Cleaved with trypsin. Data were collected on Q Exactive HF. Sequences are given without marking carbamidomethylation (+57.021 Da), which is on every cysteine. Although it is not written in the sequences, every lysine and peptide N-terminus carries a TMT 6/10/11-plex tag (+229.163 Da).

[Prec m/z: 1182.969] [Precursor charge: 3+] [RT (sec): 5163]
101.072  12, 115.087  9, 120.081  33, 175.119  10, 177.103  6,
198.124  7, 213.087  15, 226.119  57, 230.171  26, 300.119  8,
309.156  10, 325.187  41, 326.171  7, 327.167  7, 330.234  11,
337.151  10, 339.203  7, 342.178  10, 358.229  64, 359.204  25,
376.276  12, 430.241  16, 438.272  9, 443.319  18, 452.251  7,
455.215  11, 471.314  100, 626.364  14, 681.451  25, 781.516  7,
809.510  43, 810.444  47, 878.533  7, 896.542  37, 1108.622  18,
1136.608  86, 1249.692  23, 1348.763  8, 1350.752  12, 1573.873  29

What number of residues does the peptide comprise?
31 residues long.

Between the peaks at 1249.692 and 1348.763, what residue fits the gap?
The observed gap, 99.071, agrees with the residue mass of valine (V), 99.068.

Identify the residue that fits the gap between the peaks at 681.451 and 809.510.
Observed 128.059, residue mass 128.059, matched to glutamine (Q).

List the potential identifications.
- QIPLQSPDLEFGSGFQPQVLPTQPSPVAPSR [0.99]

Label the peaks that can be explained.
y1 at 175.119; y3 at 359.204; y4 at 430.241; y6 at 626.364; y8 at 810.444; y11 at 1136.608; y12 at 1249.692; y13 at 1348.763; y15 at 1573.873; b1 at 358.229; b2 at 471.314; b4 at 681.451; b5 at 809.510; b6 at 896.542; b8 at 1108.622; b10 at 1350.752; y3-NH3 at 342.178; b6-H2O at 878.533; a1 at 330.234; a2 at 443.319; a5 at 781.516; internal QP-CO at 198.124; internal PD at 213.087; internal QP at 226.119; internal SPD at 300.119; internal PTQ-H2O at 309.156; internal PQV at 325.187; internal PDL at 326.171; internal PTQ at 327.167; internal PLQ at 339.203; internal PQVL at 438.272; internal PSPVA at 452.251; internal PDLE at 455.215; imm. Q at 101.072; imm. F at 120.081; whole tag at 230.171

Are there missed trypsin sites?
No.

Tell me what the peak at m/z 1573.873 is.
At m/z 1573.873 the ion is y15, which denotes the last 15 residues (PQVLPTQPSPVAPSR), charge 1+.

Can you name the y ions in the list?
y1, y3, y4, y6, y8, y11, y12, y13 and y15.

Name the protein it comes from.
ER membrane protein complex subunit 1 (Emc1, Q8C7X2), residues 259 to 289.